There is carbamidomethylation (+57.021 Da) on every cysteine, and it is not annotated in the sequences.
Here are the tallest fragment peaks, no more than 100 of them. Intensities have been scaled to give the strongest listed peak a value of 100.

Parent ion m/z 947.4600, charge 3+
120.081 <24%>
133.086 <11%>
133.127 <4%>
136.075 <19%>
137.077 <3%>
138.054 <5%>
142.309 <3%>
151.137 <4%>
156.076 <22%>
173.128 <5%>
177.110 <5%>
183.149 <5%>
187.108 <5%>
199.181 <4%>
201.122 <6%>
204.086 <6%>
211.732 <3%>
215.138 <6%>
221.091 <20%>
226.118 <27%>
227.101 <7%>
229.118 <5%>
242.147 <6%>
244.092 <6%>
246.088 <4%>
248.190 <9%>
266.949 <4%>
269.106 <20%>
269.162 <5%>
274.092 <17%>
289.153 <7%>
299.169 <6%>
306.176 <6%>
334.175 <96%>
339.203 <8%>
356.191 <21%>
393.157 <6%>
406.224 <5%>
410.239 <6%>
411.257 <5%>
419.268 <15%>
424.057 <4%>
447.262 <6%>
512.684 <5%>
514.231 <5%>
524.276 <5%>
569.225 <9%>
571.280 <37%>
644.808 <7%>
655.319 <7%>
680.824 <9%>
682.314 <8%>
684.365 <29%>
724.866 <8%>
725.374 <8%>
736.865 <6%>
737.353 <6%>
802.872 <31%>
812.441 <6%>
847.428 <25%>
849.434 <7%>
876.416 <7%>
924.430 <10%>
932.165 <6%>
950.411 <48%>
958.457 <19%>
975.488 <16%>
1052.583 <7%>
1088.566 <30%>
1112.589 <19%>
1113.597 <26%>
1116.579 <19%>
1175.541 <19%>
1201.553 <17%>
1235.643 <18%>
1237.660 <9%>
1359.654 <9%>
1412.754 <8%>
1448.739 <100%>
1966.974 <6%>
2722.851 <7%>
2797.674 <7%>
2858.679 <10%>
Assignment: MHPNNENLPQLANMFLQYLSQSLH selected as M+1 (prob. 0.90)
Monoisotopic mass: 2838.3582 Da | Intensity explained: 56% | Cleavages seen: 15 of 23 | Species: Homo sapiens | Precursor neutral mass: 2839.358 Da (M+1 peak)
Ions assigned: [(120.081, "imm F"), (136.075, "imm Y"), (137.077, "imm Y iso1"), (156.076, "y1"), (173.128, "internal-LS-CO"), (201.122, "internal-LS"), (226.118, "internal-PQ"), (242.147, "internal-QL"), (244.092, "internal-NE"), (246.088, "internal-NM"), (269.106, "b2"), (269.162, "y2"), (299.169, "internal-LAN"), (334.175, "y6-NH3 2+"), (339.203, "internal-LPQ"), (356.191, "y3"), (393.157, "internal-NMF"), (410.239, "internal-PQLA"), (571.280, "y5"), (644.808, "b11 2+"), (655.319, "internal-PQLANM"), (682.314, "internal-PNNENL"), (684.365, "y6"), (737.353, "b13 2+"), (802.872, "b14 2+"), (847.428, "y7"), (876.416, "b15 2+"), (924.430, "b16-NH3 2+"), (950.411, "b8"), (958.457, "y8-NH3"), (975.488, "y8"), (1088.566, "y9"), (1175.541, "b10"), (1235.643, "y10"), (1359.654, "b12")]

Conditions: The material is from Homo sapiens. Ions fragmented via HCD.